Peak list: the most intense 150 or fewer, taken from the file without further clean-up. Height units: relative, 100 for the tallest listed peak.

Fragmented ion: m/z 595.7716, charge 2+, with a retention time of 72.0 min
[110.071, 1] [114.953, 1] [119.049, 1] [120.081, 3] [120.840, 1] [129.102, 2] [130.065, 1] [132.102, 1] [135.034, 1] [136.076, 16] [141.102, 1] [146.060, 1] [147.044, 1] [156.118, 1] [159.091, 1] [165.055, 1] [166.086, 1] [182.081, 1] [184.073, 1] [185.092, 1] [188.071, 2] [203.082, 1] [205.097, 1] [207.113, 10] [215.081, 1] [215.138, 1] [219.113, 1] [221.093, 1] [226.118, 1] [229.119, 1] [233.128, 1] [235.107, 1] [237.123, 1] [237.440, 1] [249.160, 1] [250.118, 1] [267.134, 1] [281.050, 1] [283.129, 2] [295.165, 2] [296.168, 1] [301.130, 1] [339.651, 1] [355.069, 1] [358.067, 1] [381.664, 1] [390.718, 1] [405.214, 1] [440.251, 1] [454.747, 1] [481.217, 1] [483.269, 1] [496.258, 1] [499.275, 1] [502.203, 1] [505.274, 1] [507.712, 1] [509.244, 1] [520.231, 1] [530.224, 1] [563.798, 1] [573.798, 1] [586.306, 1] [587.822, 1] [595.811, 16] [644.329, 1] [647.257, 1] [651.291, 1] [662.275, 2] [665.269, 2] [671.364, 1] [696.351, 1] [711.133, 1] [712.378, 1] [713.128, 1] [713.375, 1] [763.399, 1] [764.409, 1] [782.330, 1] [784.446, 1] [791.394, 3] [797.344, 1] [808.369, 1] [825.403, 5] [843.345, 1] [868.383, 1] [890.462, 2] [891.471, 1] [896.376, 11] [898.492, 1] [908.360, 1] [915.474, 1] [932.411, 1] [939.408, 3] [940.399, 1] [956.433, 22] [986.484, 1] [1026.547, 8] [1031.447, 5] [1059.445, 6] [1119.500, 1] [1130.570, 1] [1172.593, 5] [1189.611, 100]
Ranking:
#1 AYMERMNYI, 0.99
Formula: C52H79N13O15S2
Precursor error: +2.2 ppm
Bond coverage: 7 of 8
Protein match: Tyrosine-protein kinase Fgr (FGR, P09769)
Protein's organism: Homo sapiens
Peaks accounted for: y1 132.102, y2 295.165, y5 696.351, y7 956.433, y8 1119.500, b2 235.107, b5 651.291, b6 782.330, b7 896.376, b8 1059.445, b8^2+ 530.224, y6-NH3 808.369, y7-NH3 939.408, a2 207.113, a7 868.383, a8 1031.447, imm Y 136.076, y2 M+1 296.168

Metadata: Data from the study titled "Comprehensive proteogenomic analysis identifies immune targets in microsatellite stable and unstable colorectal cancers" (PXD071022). The sample under study is from Homo sapiens. Conditions of this sample: material: primary tumor tissue (colon); clinical group: colorectal adenocarcinoma; extract: HLA class I peptides (W6/32 immunoprecipitation). Protease treatment was omitted before the peptides were measured. These spectra were measured on Orbitrap Ascend.